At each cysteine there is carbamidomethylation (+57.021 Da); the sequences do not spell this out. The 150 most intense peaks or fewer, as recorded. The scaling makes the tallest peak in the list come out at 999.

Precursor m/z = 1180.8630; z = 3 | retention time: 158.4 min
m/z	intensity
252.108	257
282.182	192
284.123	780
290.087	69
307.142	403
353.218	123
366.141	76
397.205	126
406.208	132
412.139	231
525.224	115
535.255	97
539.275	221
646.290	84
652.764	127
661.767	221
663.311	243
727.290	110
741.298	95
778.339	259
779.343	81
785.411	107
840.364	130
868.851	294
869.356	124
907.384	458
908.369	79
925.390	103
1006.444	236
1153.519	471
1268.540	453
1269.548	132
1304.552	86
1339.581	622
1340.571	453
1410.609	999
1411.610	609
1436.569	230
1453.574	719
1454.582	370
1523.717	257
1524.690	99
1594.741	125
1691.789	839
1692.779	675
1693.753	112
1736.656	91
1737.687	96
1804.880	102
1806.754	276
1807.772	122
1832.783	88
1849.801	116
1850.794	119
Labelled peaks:
307.14,y2 +CK
406.21,y3 +V
535.26,y4 +E
663.31,y5 +Q
778.34,y6 +D
907.38,y7 +E
1006.44,y8 +V
1153.52,y9 +F
1268.54,y10 +D
1339.58,y11 +A
1410.61,y12 +A
1523.72,y13 +I
1594.74,y14 +A
1691.79,y15 +P
1804.88,y16 +L
252.11,b2 +(carb)-AH
412.14,b3 +C
525.22,b4 +L
741.30,b6 +SE
840.36,b7 +V
661.77,b11^2
1453.57,b12 +M
727.29,b12^2
868.85,b15^2 +PAD
1849.80,b16 +L
925.39,b16^2
646.29,y5-NH3
652.76,b11-H2O^2
282.18,LPA internal
284.12,PAD internal
353.22,PAIA internal
397.21,PADL internal
779.34,y6 isotope
869.36,b15^2 isotope
1269.55,y10 isotope
1411.61,y12 isotope
1454.58,b12 isotope
1692.78,y15 isotope
1850.79,b16 isotope
Candidate: (carb)-AHCLSEVEHDTMPADLPAIAADFVEDQEVCK [possible]
Precursor neutral mass: 3539.567 Da

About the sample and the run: The digesting enzyme was trypsin. Instrument: Q Exactive Plus.